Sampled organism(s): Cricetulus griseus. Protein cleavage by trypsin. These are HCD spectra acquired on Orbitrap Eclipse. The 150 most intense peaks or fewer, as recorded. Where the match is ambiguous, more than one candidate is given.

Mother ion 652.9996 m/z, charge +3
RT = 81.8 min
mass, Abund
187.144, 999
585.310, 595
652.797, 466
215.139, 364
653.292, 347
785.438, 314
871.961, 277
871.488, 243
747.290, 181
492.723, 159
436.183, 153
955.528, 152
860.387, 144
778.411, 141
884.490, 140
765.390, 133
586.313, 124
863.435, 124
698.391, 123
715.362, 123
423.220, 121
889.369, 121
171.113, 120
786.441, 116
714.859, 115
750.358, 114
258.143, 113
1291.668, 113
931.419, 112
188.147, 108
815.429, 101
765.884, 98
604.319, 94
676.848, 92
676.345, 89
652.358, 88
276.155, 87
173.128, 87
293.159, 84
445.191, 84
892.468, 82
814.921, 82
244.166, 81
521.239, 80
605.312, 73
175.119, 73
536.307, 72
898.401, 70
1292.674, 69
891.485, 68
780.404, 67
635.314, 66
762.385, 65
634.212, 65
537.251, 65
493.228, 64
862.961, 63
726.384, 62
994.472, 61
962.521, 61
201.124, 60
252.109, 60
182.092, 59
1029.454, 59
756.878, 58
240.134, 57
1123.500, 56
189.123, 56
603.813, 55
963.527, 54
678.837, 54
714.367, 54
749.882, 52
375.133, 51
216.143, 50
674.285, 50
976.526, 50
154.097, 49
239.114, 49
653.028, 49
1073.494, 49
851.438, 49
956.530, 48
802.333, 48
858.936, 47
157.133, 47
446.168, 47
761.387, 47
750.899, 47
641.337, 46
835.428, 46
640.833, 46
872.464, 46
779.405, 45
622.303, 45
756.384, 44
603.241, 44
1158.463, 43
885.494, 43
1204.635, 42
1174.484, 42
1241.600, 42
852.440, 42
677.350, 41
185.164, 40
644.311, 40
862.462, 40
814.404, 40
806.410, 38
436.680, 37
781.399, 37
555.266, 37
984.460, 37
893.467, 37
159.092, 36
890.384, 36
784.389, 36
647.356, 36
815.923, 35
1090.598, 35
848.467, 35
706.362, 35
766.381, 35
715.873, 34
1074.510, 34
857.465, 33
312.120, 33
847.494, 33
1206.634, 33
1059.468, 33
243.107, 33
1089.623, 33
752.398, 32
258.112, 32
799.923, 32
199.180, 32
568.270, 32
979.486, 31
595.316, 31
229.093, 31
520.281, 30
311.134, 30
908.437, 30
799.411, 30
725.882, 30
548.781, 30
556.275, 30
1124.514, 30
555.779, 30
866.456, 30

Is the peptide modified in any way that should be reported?
Nope.

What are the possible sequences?
- MPSESAAQSLAVSLPNQAR (confident, 99%)

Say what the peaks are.
175.119,y1
293.159,y5^2
585.310,y5
586.313,y5 iso1
603.241,b6
674.285,b7
698.391,y6
785.438,y7
786.441,y7 iso1
802.333,b8
884.490,y8
885.494,y8 iso1
889.369,b9
955.528,y9
956.530,y9 iso1
984.460,b10-18
1073.494,b11
1241.600,b13-18
Apparently also in the isolation window: TLIVTHSNQALNQLFEK/3 at m/z 652.69, with b2 215.139, y2 276.155, y3 423.220, y4 536.307, y6 778.411, y7 891.485, y10 1204.635, y11 1291.668